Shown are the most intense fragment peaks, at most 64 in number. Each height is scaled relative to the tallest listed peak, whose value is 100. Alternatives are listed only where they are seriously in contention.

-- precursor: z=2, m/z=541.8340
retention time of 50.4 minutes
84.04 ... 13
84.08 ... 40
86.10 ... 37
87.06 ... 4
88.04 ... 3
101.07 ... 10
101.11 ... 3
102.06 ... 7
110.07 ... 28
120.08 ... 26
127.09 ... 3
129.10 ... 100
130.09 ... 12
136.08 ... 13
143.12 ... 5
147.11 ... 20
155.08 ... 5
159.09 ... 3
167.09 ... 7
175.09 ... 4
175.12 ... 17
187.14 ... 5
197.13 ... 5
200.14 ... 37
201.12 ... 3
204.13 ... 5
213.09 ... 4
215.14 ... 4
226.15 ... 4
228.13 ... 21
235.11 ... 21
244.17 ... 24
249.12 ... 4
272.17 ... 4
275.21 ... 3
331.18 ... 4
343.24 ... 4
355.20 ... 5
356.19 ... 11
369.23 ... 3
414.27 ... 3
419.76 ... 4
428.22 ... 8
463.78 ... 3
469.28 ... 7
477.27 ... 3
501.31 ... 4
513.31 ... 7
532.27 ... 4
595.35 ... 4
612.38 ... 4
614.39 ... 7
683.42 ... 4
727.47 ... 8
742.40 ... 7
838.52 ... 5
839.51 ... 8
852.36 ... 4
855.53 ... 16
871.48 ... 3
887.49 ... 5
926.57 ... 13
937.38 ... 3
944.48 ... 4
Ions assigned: y1 147.11; y2 244.17; y4 501.31; y5 614.39; y6 727.47; y7 855.53; y8 926.57; y8^2 463.78; b2 228.13; b3 356.19; b4 469.28; b7 839.51; y1-17 130.09; y2-18 226.15; y3-18 355.20; y7-17^2 419.76; a1 129.10; a2 200.14; immonium E-18 84.04; immonium K-17 84.08; immonium L/I 86.10; immonium Q 101.07; immonium K 101.11; immonium E 102.06
Top candidate: (+57.02)-VAQILKEPK
Match probability: 0.80
Neutral mass: 1081.653 Da

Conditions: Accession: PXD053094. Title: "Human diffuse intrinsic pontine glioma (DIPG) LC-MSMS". Sample: Homo sapiens. Conditions of this sample: material: anti-Flag immunoprecipitate from whole-cell lysate; extract: Flag affinity pull-down, SDS-PAGE gel bands. Enzyme: trypsin. Fragmentation: HCD; instrument: Q Exactive HF.